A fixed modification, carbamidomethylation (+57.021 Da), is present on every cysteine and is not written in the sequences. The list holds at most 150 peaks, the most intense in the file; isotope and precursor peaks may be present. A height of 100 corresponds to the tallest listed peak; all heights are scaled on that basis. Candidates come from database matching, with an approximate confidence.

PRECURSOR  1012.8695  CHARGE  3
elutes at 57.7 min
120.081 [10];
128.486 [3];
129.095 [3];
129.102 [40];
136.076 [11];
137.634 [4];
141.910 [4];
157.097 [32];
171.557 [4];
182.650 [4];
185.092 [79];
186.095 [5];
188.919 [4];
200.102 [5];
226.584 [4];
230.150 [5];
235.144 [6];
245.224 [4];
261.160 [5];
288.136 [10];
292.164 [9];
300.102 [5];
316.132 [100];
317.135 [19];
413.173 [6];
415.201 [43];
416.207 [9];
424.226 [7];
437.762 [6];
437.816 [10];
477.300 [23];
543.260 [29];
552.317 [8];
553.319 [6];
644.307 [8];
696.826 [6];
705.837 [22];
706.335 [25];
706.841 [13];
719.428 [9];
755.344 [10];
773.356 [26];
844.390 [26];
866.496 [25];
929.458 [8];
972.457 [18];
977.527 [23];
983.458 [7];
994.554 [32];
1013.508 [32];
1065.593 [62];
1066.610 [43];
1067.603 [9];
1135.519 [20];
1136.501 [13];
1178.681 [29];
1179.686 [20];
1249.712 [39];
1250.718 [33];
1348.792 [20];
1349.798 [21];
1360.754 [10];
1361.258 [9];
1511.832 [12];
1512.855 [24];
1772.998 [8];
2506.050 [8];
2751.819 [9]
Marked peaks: 477.30 y4, 719.43 y6, 866.50 y7, 994.55 y8, 1065.59 y9, 1178.68 y10, 1249.71 y11, 1348.79 y12, 1511.83 y13, 129.10 y1-18, 230.15 y4-18^2, 977.53 y8-17, 300.10 b3-18, 288.14 internal GMV, 552.32 internal YKFI, 120.08 imm(F), 136.08 imm(Y), 1179.69 y10 iso1, 1250.72 y11 iso1, 1349.80 y12 iso1
Peptide call: (+42.01)-SGMVQTEAQYKFIYVAIAQFIETTKK, probability 90%
Mods: acetylation on the N-terminus
Elemental formula: C140H218N32O41S
Theoretical neutral mass: 3035.5678 Da
Mass error: +6.2 ppm
Cleavages seen: 9 of 25
Order taken from the database: S1-I13, I21-E22, T23-K26

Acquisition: Sample species: Homo sapiens. enzyme=trypsin. Dissociation method: HCD.